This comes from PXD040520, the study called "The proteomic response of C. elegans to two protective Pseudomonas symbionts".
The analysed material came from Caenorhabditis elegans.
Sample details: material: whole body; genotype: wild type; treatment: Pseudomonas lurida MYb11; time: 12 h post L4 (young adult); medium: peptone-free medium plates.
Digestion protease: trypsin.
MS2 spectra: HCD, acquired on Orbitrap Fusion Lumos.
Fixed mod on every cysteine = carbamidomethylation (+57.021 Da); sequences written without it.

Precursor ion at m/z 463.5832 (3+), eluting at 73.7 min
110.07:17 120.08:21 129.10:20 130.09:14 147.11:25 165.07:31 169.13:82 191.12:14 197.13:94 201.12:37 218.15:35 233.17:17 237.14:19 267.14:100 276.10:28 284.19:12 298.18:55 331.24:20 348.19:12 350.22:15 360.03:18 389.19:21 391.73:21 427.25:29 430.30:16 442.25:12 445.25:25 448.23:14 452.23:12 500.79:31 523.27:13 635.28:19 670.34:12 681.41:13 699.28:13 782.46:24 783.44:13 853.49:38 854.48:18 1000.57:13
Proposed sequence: M(ox)QIFATNHVIAK
Posterior probability: 0.99
Competing matches: none in contention
Mods: oxidation on M1
Molecular formula: C62H101N17O17S
Theoretical neutral mass: 1387.7282 Da
Error: -0.3 ppm
Organism: Caenorhabditis elegans
Neutral mass: 1387.728 Da
Ions assigned:
110.07 17 immonium H
120.08 21 immonium F
129.10 20 y1-H2O
130.09 14 y1-NH3
147.11 25 y1
165.07 31 unassigned
169.13 82 unassigned
191.12 14 unassigned
197.13 94 unassigned
201.12 37 y2-NH3
218.15 35 y2
233.17 17 unassigned
237.14 19 unassigned
267.14 100 unassigned
276.10 28 b2
284.19 12 y5++
298.18 55 unassigned
331.24 20 y3
348.19 12 unassigned
350.22 15 internal HVI
360.03 18 unassigned
389.19 21 b3
391.73 21 y7++
427.25 29 y8++
430.30 16 y4
442.25 12 precursor-CH4SO+++
445.25 25 unassigned
448.23 14 unassigned
452.23 12 unassigned
500.79 31 y9++
523.27 13 unassigned
635.28 19 unassigned
670.34 12 unassigned
681.41 13 y6
699.28 13 unassigned
782.46 24 y7
783.44 13 unassigned
853.49 38 y8
854.48 18 unassigned
1000.57 13 y9